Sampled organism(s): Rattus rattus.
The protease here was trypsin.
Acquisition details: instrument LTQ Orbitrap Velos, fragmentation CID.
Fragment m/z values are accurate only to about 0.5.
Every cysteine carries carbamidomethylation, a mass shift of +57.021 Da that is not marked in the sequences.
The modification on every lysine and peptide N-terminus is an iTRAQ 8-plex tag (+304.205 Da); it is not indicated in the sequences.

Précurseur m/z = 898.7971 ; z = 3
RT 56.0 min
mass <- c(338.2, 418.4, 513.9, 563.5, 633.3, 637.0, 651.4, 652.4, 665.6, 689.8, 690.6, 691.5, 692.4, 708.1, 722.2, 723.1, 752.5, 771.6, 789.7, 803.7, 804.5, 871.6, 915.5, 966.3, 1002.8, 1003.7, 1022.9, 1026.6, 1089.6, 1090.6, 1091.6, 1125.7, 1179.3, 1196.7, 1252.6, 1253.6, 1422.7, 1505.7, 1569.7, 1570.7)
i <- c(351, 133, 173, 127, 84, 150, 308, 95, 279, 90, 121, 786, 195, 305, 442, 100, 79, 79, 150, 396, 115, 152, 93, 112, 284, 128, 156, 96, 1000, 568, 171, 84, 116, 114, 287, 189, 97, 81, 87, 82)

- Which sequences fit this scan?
  - LGTDPTHVM(ox)GLYPDLLPTDYR - 99%

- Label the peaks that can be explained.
  338.2 is y2, 651.4 is y5, 1089.6 is y9, 1252.6 is y10, 1422.7 is y12, 1569.7 is y13, 1002.8 is y17²⁺, 418.4 is b1, 691.5 is b4, 1026.6 is b7, 513.9 is b7²⁺, 1125.7 is b8, 563.5 is b8²⁺, 637.0 is b9²⁺, 665.6 is b10²⁺, 722.2 is b11²⁺, 803.7 is b12²⁺, 966.3 is b15²⁺, 1022.9 is b16²⁺, 1179.3 is b19²⁺, 633.3 is y5-H2O, 871.6 is b6-H2O, 652.4 is y5 iso1, 692.4 is b4 iso1, 1090.6 is y9 iso1, 1253.6 is y10 iso1, 1570.7 is y13 iso1

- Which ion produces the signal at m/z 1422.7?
  m/z 1422.7 represents y12, namely the last 12 residues (GLYPDLLPTDYR), charge 1+.

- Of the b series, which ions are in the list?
  b1, b4, b7, b8, b9, b10, b11, b12, b15, b16 and b19.

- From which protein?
  VPS39 subunit of HOPS complex (Vps39, A0A0G2KA50, Rattus norvegicus), residues 370 to 390; number of other genes with the same peptide: 1.